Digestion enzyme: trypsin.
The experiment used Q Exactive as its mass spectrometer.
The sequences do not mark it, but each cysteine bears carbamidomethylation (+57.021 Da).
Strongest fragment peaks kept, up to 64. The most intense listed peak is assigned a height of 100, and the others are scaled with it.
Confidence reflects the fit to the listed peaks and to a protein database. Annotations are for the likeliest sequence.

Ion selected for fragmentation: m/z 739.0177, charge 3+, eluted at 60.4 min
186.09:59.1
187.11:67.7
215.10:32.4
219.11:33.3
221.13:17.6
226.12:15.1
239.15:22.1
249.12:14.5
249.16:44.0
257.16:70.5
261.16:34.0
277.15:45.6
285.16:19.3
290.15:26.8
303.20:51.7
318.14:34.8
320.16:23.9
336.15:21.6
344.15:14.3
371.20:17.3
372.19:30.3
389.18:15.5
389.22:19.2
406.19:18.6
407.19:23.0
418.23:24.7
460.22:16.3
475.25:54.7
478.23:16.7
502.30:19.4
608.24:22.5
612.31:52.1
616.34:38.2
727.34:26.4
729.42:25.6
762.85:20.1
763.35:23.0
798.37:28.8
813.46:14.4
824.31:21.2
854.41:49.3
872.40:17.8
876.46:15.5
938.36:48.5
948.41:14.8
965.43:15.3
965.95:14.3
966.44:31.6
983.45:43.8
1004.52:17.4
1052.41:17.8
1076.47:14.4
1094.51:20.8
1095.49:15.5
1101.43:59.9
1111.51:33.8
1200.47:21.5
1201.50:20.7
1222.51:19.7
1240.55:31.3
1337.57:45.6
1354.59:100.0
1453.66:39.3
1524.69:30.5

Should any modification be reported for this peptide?
Yes (deamidation on N19).

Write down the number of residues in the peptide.
Number of residues: 22.

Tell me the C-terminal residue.
Lysine (K).

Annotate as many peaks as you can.
y3 +GVK = 303.20 | y4 +N(deam) = 418.23 | y5 +G = 475.25 | y6 +H = 612.31 | y8 +NQ = 854.41 | y9 +E = 983.45 | y10 +Q = 1111.51 | y11 +E = 1240.55 | y12 +N = 1354.59 | y13 +V = 1453.66 | y13 2+ = 727.34 | y14 +A = 1524.69 | y14 2+ = 762.85 | y15 2+ +A = 798.37 | y18 2+ +STF = 965.95 | b3 +GAG = 186.09 | b4 +V = 285.16 | b5 +S = 372.19 | y9-H2O = 965.43 | y12-NH3 = 1337.57 | b19-NH3 2+ = 948.41 | a4 = 257.16 | int VS = 187.11 | int FA = 219.11 | int TF-CO = 221.13 | int TF = 249.12 | int FAA = 290.15 | int STF-H2O = 318.14 | int TFA = 320.16 | int STF = 336.15 | int FAAV = 389.22 | int STFA = 407.19 | y14 2+ iso1 = 763.35

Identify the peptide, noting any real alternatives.
  GAGVSTFAAVNEQENQHGN(deam)GVK 98%

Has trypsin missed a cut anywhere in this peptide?
Zero missed sites.

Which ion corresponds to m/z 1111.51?
Ion y10 is the peak at m/z 1111.51: the last 10 residues (QENQHGNGVK), charge 1+.

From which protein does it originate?
Uncharacterized protein (MEDL_52013, A0A8S3U1C7), residues 238 to 259.